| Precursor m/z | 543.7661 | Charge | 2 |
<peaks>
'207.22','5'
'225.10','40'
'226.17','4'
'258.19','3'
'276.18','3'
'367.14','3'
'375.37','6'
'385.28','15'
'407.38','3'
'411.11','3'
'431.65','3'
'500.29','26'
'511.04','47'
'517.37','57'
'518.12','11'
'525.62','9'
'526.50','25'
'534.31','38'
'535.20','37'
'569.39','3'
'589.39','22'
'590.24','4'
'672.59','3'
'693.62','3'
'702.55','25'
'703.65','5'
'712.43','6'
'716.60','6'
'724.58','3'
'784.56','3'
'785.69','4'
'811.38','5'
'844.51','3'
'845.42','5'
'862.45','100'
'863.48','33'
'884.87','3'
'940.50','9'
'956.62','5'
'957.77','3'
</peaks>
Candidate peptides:
  SHC(cam)IAE(me)VEK | 0.90
Modifications: carbamidomethylation on C3 and methylation on E6 | Molecular formula: C45H75N13O16S | Monoisotopic mass: 1085.5175 Da | Error: +0.1 ppm | Share of listed intensity explained: 63% | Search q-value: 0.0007 | Organism: Bos taurus | Order not shown by the fragments: S1-H2
Peak identities:
  207.22 b_2-H2O+
  225.10 b_2+
  258.19 y_2-H2O+
  276.18 y_2+
  367.14 b_3-H2O+
  375.37 y_3+
  385.28 b_3+
  500.29 y_8++ or y_4-H2O+
  518.12 y_4+
  534.31 p-H2O++
  569.39 b_5+
  589.39 y_5+
  590.24 y_5+ M+1
  702.55 y_6+
  703.65 y_6+ M+1
  712.43 b_6+
  811.38 b_7+
  844.51 y_7-H2O+
  845.42 y_7-NH3+
  862.45 y_7+
  863.48 y_7+ M+1
  940.50 b_8+

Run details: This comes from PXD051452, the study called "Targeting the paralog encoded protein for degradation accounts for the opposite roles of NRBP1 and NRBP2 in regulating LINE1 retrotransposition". In terms of species, the sample is from Homo sapiens. The sample: strain: MCF-7; material: cells; extract: immunoprecipitate, in-gel trypsin digest. Digestion enzyme: trypsin. MS2 resolution: low (0.5 m/z tolerance).